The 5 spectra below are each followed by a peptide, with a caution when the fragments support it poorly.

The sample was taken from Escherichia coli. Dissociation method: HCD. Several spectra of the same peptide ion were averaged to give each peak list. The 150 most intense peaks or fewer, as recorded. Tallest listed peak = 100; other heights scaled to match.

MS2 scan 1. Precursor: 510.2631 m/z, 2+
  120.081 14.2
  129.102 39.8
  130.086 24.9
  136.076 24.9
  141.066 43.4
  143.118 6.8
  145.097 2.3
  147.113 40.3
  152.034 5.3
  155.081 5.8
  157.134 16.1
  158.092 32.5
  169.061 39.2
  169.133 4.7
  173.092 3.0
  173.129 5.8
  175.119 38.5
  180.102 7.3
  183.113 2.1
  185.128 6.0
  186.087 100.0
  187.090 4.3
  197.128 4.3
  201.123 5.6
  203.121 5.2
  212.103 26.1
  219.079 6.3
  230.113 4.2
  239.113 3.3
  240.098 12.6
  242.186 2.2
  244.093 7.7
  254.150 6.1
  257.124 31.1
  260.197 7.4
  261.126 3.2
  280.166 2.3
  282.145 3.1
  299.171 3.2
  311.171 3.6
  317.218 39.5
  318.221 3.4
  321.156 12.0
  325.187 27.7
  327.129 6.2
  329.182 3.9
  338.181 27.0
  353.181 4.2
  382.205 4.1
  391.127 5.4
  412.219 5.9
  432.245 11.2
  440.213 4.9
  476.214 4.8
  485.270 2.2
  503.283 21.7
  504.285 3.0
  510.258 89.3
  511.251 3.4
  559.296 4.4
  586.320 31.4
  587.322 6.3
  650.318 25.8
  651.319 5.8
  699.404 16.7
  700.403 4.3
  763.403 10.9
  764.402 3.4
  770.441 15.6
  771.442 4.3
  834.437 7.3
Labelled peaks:
- 147.113: y1+ +K
- 260.197: y2+ +L
- 317.218: y3+ +G
- 432.245: y4+ +D
- 503.283: y5+ +A
- 650.318: y6+ +M(+15.99)
- 763.403: y7+ +L
- 382.205: y7++
- 834.437: y8+ +A
- 186.087: b2+ +AN
- 257.124: b3+ +A
- 129.102: y1-H2O+
- 130.086: y1-NH3+
- 242.186: y2-H2O+
- 485.270: y5-H2O+
- 586.320: y6-CH4SO+
- 699.404: y7-CH4SO+
- 770.441: y8-CH4SO+
- 169.061: b2-NH3+
- 239.113: b3-H2O+
- 240.098: b3-NH3+
- 353.181: b4-NH3+
- 158.092: a2+
- 510.258: prec++
- 157.134: internal-AL-CO
- 185.128: internal-AL
- 219.079: internal-M(+15.99)A
- 244.093: internal-ADG
- 261.126: internal-LM(+15.99)
- 299.171: internal-NAL
- 391.127: internal-M(+15.99)ADG
- 187.090: b2+ M+1
- 318.221: y3+ M+1
- 504.285: y5+ M+1
- 587.322: y6-CH4SO+ M+1
- 651.319: y6+ M+1
- 700.403: y7-CH4SO+ M+1
- 764.402: y7+ M+1
- 771.442: y8-CH4SO+ M+1
Best hit: ANALM(+15.99)ADGLK
Confidence in the match: 0.99
Alternatives: none found
Explained intensity: 68%

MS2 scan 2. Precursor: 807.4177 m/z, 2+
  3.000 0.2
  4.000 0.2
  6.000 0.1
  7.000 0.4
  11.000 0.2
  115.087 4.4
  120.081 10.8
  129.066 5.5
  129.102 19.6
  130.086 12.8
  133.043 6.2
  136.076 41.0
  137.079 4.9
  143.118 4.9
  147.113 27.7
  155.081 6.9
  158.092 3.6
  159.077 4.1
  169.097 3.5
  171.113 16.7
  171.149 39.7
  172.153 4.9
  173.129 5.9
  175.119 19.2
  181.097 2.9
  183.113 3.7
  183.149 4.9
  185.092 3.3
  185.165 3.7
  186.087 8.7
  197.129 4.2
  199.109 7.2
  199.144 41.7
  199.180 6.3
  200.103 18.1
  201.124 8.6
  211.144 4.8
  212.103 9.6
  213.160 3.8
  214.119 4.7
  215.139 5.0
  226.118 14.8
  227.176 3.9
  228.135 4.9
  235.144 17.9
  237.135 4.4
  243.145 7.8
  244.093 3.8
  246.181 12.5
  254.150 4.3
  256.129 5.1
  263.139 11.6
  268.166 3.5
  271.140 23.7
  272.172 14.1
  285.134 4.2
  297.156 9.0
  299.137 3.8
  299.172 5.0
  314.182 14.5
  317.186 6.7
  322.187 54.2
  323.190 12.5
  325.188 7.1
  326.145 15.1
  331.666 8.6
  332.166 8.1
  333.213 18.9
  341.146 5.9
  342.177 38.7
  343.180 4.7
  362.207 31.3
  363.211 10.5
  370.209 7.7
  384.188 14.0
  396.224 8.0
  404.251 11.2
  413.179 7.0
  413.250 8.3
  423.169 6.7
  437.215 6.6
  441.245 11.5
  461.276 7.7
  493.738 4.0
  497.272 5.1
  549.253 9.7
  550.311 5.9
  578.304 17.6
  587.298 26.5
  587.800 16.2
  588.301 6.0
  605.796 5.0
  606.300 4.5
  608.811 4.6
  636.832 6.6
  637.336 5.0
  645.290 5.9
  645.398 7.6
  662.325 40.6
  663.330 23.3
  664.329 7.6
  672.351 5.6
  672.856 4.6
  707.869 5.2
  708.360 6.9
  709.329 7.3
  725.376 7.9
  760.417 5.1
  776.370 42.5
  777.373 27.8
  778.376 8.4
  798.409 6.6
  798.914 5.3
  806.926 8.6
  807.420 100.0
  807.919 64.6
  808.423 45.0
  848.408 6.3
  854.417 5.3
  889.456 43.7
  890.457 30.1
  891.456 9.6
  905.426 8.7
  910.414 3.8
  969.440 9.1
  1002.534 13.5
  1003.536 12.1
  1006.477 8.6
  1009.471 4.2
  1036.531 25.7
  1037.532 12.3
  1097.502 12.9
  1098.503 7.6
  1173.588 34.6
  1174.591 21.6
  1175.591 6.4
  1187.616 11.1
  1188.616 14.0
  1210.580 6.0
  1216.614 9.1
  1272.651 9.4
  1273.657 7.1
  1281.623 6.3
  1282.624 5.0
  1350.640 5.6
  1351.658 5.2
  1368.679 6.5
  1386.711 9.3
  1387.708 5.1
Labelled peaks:
- 147.113: y1+ +K
- 246.181: y2+ +V
- 333.213: y3+ +S
- 404.251: y4+ +A
- 645.398: y6+ +QL
- 760.417: y7+ +D
- 889.456: y8+ +E
- 1036.531: y9+ +F
- 1173.588: y10+ +H
- 587.298: y10++
- 1272.651: y11+ +V
- 636.832: y11++
- 672.351: y12++ +A
- 707.869: y13++ +A
- 129.066: b2+ +AG
- 200.103: b3+ +A
- 271.140: b4+ +A
- 342.177: b5+ +A
- 441.245: b6+ +V
- 578.304: b7+ +H
- 725.376: b8+ +F
- 854.417: b9+ +E
- 969.440: b10+ +D
- 1097.502: b11+ +Q
- 549.253: b11++
- 1210.580: b12+ +L
- 605.796: b12++
- 1281.623: b13+ +A
- 129.102: y1-H2O+
- 130.086: y1-NH3+
- 1350.640: b14-H2O+
- 243.145: a4+
- 314.182: a5+
- 413.250: a6+
- 550.311: a7+
- 798.409: prec-H2O++
- 807.420: prec++
- 214.119: internal-AAA
- 120.081: F immonium
- 343.180: b5+ M+1
- 587.800: y10++ M+1
- 588.301: y10++ M+2
- 606.300: b12++ M+1
- 637.336: y11++ M+1
- 672.856: y12++ M+1
- 708.360: y13++ M+1
- 798.914: prec-H2O++ M+1
- 807.919: prec++ M+1
- 808.423: prec++ M+2
- 890.457: y8+ M+1
- 891.456: y8+ M+2
- 1037.532: y9+ M+1
- 1098.503: b11+ M+1
- 1174.591: y10+ M+1
- 1175.591: y10+ M+2
- 1273.657: y11+ M+1
- 1282.624: b13+ M+1
- 1351.658: b14-H2O+ M+1
Best hit: AGAAAVHFEDQLASVK
Confidence in the match: 0.99
Alternatives: none found
Explained intensity: 49%
Protein match: Isocitrate lyase (aceA, P0A9G6)
Protein's organism: Escherichia coli

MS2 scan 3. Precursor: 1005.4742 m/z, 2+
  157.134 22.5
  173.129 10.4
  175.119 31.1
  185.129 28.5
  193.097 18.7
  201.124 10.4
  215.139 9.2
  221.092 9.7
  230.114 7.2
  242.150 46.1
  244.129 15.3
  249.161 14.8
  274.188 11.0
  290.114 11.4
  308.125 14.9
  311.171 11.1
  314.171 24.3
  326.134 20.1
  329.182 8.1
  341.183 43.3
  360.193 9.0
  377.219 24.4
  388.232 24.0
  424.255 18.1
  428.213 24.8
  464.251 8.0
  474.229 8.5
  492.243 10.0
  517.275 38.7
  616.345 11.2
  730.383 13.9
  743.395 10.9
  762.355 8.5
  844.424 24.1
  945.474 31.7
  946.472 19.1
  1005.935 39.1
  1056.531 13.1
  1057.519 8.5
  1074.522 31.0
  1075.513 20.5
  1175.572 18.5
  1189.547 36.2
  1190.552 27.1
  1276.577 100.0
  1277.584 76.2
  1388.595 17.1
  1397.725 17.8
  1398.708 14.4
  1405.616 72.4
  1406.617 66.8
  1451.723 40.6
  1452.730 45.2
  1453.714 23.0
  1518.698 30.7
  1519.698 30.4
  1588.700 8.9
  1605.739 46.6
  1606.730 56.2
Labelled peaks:
- 175.119: y1+ +R
- 274.188: y2+ +V
- 388.232: y3+ +N
- 517.275: y4+ +E
- 616.345: y5+ +V
- 730.383: y6+ +N
- 844.424: y7+ +N
- 945.474: y8+ +T
- 1074.522: y9+ +E
- 1189.547: y10+ +D
- 1276.577: y11+ +S
- 1405.616: y12+ +E
- 1518.698: y13+ +L
- 1605.739: y14+ +S
- 185.129: b2+ +AL
- 242.150: b3+ +G
- 492.243: b5+ +YS
- 1388.595: y12-NH3+
- 1588.700: y14-NH3+
- 474.229: b5-H2O+
- 157.134: a2+
- 464.251: a5+
- 173.129: internal-SL-CO
- 193.097: internal-GY-CO
- 201.124: internal-SL
- 221.092: internal-GY
- 290.114: internal-GYS-H2O
- 308.125: internal-GYS
- 946.472: y8+ M+1
- 1075.513: y9+ M+1
- 1190.552: y10+ M+1
- 1277.584: y11+ M+1
- 1406.617: y12+ M+1
- 1519.698: y13+ M+1
- 1606.730: y14+ M+1
Best hit: ALGYSLESDETNNVENVR
Confidence in the match: 0.99
Alternatives: none found
Explained intensity: 69%

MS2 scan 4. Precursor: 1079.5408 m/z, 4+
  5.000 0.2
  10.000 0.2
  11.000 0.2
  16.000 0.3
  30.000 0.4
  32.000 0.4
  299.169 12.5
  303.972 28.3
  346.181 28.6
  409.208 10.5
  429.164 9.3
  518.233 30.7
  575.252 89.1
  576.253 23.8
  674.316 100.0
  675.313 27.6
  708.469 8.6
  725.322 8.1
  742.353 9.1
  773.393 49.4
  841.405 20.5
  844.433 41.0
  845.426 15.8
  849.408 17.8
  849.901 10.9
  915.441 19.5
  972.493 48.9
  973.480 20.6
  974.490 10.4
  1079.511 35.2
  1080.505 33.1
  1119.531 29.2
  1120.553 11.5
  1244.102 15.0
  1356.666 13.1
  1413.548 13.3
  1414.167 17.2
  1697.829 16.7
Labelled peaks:
- 346.181: y3+ +NGR
- 518.233: y5+ +GD
- 575.252: y6+ +G
- 674.316: y7+ +V
- 773.393: y8+ +V
- 844.433: y9+ +A
- 915.441: y10+ +A
- 972.493: y11+ +G
- 1119.531: y12+ +F
- 1244.102: y26++
- 299.169: b3+ +ALN
- 742.353: b8+
- 841.405: b9+ +V
- 1697.829: b16+
- 849.408: b16++
- 725.322: b8-NH3+
- 576.253: y6+ M+1
- 675.313: y7+ M+1
- 845.426: y9+ M+1
- 849.901: b16++ M+1
- 973.480: y11+ M+1
- 974.490: y11+ M+2
- 1120.553: y12+ M+1
Best hit: ALNEADGAVKWTVNLDMPSLSLRGESAPTTAFGAAVVGGDNGR
Confidence in the match: 0.90
Alternatives: none found
Explained intensity: 79%
Protein match: Outer membrane protein assembly factor BamB (bamB, P77774)
Protein's organism: Escherichia coli

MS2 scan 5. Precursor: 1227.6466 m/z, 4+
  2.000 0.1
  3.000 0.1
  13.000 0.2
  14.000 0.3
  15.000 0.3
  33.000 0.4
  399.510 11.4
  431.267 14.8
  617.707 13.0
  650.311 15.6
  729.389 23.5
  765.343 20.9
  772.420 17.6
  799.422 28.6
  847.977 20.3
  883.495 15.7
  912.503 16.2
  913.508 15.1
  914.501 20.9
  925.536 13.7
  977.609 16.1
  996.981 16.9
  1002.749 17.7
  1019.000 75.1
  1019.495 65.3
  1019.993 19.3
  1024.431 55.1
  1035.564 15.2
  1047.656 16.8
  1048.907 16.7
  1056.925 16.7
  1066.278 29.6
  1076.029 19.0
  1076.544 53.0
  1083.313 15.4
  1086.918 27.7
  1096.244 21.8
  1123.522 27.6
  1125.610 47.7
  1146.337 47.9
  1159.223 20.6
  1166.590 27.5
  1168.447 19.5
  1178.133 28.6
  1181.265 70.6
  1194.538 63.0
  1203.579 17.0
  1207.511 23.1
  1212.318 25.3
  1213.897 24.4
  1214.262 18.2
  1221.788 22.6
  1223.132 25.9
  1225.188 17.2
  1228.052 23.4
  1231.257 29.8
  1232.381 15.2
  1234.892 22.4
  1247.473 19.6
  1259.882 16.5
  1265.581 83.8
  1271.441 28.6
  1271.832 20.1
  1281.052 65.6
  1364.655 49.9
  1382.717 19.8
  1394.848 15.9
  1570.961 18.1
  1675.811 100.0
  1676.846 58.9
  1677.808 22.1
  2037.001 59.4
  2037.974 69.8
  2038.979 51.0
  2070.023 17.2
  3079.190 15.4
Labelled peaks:
- 650.311: y6+
- 765.343: y7+ +D
- 1024.431: y9+ +QM
- 1123.522: y10+ +V
- 1194.538: y11+ +A
- 1265.581: y12+ +A
- 1364.655: y13+ +V
- 1675.811: y16+ +PTL
- 2037.001: y19+ +PTY
- 1019.000: y19++
- 799.422: b8+
- 912.503: b9+ +L
- 1223.132: prec-H2O++++
- 431.267: internal-GLFI
- 913.508: b9+ M+1
- 1019.495: y19++ M+1
- 1019.993: y19++ M+2
- 2037.974: y19+ M+1
- 2038.979: y19+ M+2
Best hit: ALMPMALALN(+0.98)VSPLTAVASFAAVSGLFILPTYPTLVAAVQMDDTGTTR
Confidence in the match: 0.60
Alternatives: none found